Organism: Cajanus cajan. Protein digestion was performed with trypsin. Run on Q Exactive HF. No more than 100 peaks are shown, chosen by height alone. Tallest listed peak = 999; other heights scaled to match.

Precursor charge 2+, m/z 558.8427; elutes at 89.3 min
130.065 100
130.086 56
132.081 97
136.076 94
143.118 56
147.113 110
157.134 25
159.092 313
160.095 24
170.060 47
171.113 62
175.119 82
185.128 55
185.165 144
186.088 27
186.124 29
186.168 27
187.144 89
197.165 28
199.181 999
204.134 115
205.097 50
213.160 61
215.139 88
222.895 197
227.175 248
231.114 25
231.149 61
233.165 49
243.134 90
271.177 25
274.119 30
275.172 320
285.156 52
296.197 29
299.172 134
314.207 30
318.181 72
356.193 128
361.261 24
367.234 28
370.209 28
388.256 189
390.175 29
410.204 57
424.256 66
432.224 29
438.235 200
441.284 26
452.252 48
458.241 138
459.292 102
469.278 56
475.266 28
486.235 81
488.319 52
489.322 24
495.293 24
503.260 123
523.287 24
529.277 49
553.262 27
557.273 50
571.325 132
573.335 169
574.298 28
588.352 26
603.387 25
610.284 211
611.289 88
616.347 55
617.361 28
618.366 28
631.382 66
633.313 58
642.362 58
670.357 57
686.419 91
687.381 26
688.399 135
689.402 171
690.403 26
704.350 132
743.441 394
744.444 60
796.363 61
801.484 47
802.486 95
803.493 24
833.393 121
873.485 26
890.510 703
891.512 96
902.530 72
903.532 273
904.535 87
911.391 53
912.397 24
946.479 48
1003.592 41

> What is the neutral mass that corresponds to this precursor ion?
The m/z less the proton mass (1.00728), all multiplied by 2, is 1115.671 Da.

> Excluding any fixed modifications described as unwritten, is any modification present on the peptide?
None.

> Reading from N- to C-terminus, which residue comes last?
K, lysine.

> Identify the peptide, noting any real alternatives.
IIFGLNALAGK
Chance of being right: 0.99
Other contenders: none found

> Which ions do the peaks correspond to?
130.086,y(1)-17
147.113,y(1)
186.124,y(2)-18
199.181,a(2)
204.134,y(2)
227.175,b(2)
275.172,y(3)
285.156,internal GLN
299.172,internal LNA
318.181,internal IFG
356.193,internal GLNA
370.209,internal NALA
388.256,y(4)
432.224,internal FGLN
459.292,y(5)
573.335,y(6)
686.419,y(7)
743.441,y(8)
744.444,y(8) iso1
873.485,y(9)-17
890.510,y(9)
891.512,y(9) iso1
1003.592,y(10)
Likely co-fragmented peptide: KILEFMDWGDYGAK (3+), giving y(4) 438.235, y(5) 553.262, y(6) 610.284, b(5) 631.382, y(7) 796.363, y(8) 911.391